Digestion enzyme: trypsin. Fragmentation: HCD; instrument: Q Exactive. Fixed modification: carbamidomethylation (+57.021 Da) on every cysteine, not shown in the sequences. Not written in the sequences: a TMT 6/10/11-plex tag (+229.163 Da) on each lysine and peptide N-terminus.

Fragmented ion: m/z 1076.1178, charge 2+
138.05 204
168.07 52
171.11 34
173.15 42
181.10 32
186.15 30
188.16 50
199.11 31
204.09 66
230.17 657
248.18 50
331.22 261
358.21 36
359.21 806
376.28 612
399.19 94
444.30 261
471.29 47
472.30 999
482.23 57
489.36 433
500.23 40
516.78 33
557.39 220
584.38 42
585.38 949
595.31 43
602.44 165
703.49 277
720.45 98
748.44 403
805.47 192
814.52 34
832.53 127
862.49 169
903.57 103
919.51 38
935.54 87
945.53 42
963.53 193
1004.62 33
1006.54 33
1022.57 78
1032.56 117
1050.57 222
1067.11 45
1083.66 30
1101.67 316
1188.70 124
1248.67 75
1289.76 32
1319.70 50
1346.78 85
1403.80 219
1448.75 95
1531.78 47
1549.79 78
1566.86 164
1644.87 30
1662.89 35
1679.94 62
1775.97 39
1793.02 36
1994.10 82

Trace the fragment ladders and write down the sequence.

The uncharged mass of the precursor at m/z 1076.1178 (2+) is 2150.221 Da.

The y-ion series, read from the C-terminus, with a start of 19.018 (water plus a proton):
y1 376.28: +357.26 = K(+229.16)
y2 489.36: +113.08 = L/I
y3 602.44: +113.08 = L/I
y4 703.49: +101.05 = T
y5 832.53: +129.04 = E
y6 903.57: +71.04 = A
y7 1004.62: +101.05 = T
y8 1101.67: +97.05 = P
y9 1188.70: +87.03 = S
y10 1289.76: +101.06 = T
y11 1346.78: +57.02 = G
y12 1403.80: +57.02 = G
y13 1566.86: +163.06 = Y
y14 1679.94: +113.08 = L/I
y15 1793.02: +113.08 = L/I
Spacing between the final y ion and MH+: 358.21 = E with the terminal +229.16

b fragments, read from the N-terminus, starting with one proton (1.007):
b1 359.21: +358.20 = E with the terminal +229.16
b2 472.30: +113.09 = L/I
b3 585.38: +113.08 = L/I
b4 748.44: +163.06 = Y
b5 805.47: +57.03 = G
b6 862.49: +57.02 = G
b7 963.53: +101.04 = T
b8 1050.57: +87.04 = S
b10 1248.67: +198.10 = a gap that fits P + T (order open)
b11 1319.70: +71.03 = A
b12 1448.75: +129.05 = E
b13 1549.79: +101.04 = T
b14 1662.89: +113.10 = L/I
b15 1775.97: +113.08 = L/I
Last b ion to whole peptide (MH+, less water): 357.25 = K(+229.16)

ELLYGGTSPTAETILK matches; calculated mass 2150.224 Da. The mass differences alone cannot distinguish L from I.

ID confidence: 99%
Assignments: 376.28: y1; 489.36: y2; 602.44: y3; 703.49: y4; 832.53: y5; 903.57: y6; 1004.62: y7; 1101.67: y8; 1188.70: y9; 1289.76: y10; 1346.78: y11; 1403.80: y12; 1566.86: y13; 1679.94: y14; 1793.02: y15; 359.21: b1; 472.30: b2; 585.38: b3; 748.44: b4; 805.47: b5; 862.49: b6; 963.53: b7; 1050.57: b8; 1248.67: b10; 1319.70: b11; 1448.75: b12; 1549.79: b13; 1662.89: b14; 1775.97: b15; 814.52: y5-H2O; 1083.66: y8-H2O; 945.53: b7-H2O; 1032.56: b8-H2O; 1531.78: b13-H2O; 1644.87: b14-H2O; 331.22: a1; 444.30: a2; 557.39: a3; 720.45: a4; 935.54: a7; 1022.57: a8; 1067.11: prec-H2O++; 171.11: int. PT-CO; 181.10: int. PT-H2O; 199.11: int. PT; 399.19: int. PTAE; 500.23: int. PTAET; 230.17: intact tag